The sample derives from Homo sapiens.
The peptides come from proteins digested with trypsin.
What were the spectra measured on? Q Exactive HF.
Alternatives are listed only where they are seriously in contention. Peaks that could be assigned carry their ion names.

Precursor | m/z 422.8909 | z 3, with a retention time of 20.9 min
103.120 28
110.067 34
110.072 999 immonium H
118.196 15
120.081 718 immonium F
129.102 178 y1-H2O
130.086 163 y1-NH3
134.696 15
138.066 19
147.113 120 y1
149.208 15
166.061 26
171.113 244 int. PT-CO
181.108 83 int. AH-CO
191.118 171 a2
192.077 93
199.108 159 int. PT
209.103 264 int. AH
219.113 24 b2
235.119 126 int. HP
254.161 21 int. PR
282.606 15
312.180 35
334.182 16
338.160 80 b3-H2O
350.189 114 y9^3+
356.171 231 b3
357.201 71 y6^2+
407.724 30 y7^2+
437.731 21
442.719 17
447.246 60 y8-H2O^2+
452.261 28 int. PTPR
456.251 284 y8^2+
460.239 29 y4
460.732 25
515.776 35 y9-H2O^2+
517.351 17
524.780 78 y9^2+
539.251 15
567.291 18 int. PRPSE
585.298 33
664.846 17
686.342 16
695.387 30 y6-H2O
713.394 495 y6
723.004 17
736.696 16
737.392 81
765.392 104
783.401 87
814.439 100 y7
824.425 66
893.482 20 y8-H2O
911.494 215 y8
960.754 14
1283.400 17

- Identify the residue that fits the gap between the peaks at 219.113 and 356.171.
  The step is 137.058; histidine (H) has residue mass 137.059 and matches it.

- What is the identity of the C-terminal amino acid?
  Lysine, written K.

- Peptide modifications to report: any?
  Negative.

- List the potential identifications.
  FAHPTPRPSEK, probability 99%